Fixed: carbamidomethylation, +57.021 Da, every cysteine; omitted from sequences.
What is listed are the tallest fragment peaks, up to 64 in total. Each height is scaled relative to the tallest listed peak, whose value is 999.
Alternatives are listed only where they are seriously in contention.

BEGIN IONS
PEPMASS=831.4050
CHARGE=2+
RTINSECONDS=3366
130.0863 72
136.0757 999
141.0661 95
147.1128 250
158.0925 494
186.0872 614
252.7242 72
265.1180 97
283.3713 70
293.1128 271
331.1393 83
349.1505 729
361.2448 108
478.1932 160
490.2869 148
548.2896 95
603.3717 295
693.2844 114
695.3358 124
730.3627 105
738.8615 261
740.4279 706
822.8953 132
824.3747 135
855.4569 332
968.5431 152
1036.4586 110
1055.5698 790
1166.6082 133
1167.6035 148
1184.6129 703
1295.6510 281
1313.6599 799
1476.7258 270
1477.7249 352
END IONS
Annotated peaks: y1 (147.1128), y3 (361.2448), y4 (490.2869), y5 (603.3717), y6 (740.4279), y7 (855.4569), y8 (968.5431), y9 (1055.5698), y10 (1184.6129), y11 (1313.6599), y12 (1476.7258), y12++ (738.8615), b2 (186.0872), b3 (349.1505), b4 (478.1932), y1-NH3 (130.0863), y10-H2O (1166.6082), y11-H2O (1295.6510), b3-H2O (331.1393), a2 (158.0925), p-NH3++ (822.8953), internal YE-CO (265.1180), internal YE (293.1128), imm(Y) (136.0757), y10-H2O iso1 (1167.6035), y12 iso1 (1477.7249)
First choice: NAYEESLDHLETLK [almost certain]
Calculated mass: 1660.7944 Da | Precursor error: +0.6 ppm | Intensity explained: 91% | Bonds covered: 11 of 13 | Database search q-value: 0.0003 | From protein: Myosin-1 (Myh1, Q5SX40) | Species: Mus musculus | Precursor neutral mass: 1660.795 Da | Order not fixed by the main ion series: N1-A2, T12-L13

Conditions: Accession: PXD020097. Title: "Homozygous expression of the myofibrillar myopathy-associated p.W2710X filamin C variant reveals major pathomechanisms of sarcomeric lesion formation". The sample under study is from Mus musculus. Laser microdissection of type I and II soleus fiber sarcoplasm; formic acid lysis, reduction/alkylation, tryptic digestion; ~200 ng peptides on UltiMate 3000 nano LC coupled to Q Exactive, label-free DDA; Mascot search, spectral counting. Recorded for this sample: material: soleus muscle fiber sarcoplasm, laser-microdissected; extract: tryptic digest. Enzymatic digestion was performed using trypsin. The instrument used was Q Exactive.